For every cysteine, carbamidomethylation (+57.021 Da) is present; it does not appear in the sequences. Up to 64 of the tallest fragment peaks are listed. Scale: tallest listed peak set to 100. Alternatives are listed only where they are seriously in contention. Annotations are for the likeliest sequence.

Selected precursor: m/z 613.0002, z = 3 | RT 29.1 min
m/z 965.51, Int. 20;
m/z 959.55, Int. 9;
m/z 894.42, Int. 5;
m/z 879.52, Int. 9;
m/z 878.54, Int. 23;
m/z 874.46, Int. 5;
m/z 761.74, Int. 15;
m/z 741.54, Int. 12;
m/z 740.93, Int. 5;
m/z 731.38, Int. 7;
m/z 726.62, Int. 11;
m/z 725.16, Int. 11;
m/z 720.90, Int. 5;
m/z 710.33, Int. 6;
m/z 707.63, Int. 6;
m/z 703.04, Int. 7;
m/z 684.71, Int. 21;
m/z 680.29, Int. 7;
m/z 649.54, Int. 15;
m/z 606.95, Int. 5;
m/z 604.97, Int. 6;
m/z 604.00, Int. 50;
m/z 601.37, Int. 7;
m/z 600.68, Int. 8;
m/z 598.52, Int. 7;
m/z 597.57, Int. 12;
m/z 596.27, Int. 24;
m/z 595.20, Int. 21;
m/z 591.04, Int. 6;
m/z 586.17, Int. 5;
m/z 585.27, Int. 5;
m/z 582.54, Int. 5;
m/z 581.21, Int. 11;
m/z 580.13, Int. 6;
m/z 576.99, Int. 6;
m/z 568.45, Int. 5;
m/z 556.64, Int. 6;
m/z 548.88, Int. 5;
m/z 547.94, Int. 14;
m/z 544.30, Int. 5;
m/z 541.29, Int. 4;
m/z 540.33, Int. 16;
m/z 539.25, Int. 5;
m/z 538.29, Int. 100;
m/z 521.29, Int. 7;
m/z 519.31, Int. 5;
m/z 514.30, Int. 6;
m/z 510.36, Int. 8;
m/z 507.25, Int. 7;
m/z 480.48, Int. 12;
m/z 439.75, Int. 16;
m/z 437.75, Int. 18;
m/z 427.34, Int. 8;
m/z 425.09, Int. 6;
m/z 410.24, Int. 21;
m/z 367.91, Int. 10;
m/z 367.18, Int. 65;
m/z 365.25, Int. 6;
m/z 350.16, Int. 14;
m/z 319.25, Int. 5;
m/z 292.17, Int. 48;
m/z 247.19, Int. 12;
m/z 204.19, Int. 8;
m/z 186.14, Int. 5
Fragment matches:
  319.25 b7++
  367.91 b8++
  439.75 y7++
  480.48 b10++
  540.33 b6
  541.29 b6 isotope
  585.27 b12++
  600.68 y10++
  649.54 y11++
  878.54 y7
  879.52 y7 isotope
  959.55 b10
Best candidate: SARPGAPPPQPLDLQHR - 0.99
PTMs: none
Molecular formula: C80H129N27O23
Theoretical neutral mass: 1835.9755 Da
Precursor mass error: +1.8 ppm
Bond coverage: 5 of 16
Protein match: Basement membrane-specific heparan sulfate proteoglycan core protein (HSPG2, P98160)
Residues: 4363-4379
Species: Homo sapiens
Precursor neutral mass: 1835.979 Da

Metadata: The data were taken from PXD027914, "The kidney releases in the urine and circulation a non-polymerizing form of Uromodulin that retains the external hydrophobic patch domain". Sample origin: Homo sapiens. Recorded for this sample: method: Orbitrap Fusion Lumos, trypsin digest, CID. Digest: trypsin. Method used for fragmentation: CID. Low-resolution MS/MS; allow 0.5 m/z on fragment masses.